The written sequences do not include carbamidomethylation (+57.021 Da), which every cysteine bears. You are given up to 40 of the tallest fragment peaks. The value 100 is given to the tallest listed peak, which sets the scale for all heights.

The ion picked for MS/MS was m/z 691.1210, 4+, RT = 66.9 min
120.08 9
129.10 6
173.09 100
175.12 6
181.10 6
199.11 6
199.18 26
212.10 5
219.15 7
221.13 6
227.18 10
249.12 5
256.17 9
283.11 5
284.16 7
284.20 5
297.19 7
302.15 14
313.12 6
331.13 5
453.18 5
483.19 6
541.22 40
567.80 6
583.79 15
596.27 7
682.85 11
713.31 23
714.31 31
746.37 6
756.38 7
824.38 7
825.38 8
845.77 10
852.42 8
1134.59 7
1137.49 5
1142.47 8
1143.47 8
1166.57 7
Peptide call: LLGPGLSK[GG]AGK[GG]FPTPVSHADDLQGK (outside chance)
Explained peaks:
a2 199.18
y11²⁺ 583.79
y13²⁺ 682.85
y23³⁺ 845.77
b2 227.18
imm(F) 120.08
y14²⁺ 756.38
y11 1166.57
int. PVS 284.16
y1-H2O 129.10
y7 746.37
b3 284.20
int. GPG 212.10

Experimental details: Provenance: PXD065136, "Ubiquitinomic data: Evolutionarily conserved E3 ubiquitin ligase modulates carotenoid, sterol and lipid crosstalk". Origin (species): Phaffia rhodozyma. Experimental condition: strain: CBS 6938; genotype: wild type; material: cells; time: 12 h culture; extract: K-ε-GG ubiquitin remnant peptide enrichment. The enzyme used for digestion was trypsin. Instrument = Q Exactive HF-X; fragmentation = HCD.